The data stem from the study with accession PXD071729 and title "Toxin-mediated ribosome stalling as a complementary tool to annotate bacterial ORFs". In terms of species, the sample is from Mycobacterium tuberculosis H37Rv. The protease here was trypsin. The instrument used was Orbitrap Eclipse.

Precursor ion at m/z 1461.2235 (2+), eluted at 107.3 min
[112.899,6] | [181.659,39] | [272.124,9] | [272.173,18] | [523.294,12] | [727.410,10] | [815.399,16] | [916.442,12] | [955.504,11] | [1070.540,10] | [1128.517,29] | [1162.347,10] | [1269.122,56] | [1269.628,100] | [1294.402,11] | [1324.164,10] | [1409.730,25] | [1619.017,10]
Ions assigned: {"y2": 272.173, "y7": 727.410, "y9": 955.504, "y13": 1409.730, "y23^2": 1269.122, "b3": 272.124, "b10": 1070.540, "y23^2 iso1": 1269.628}
Hits:
- DGVIPPTLNYETPDPEIDLDVVAGEPR	90%
PTMs: none | Molecular formula: C129H201N31O46 | Theoretical neutral mass: 2920.4342 Da | Intensity explained: 61% | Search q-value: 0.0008 | Protein's organism: Mycobacterium tuberculosis | Precursor neutral mass: 2920.432 Da | Order not shown by the fragments: D1-V3, P5-Y10, E11-D14, P15-D18, L19-D20, V21-E25, P26-R27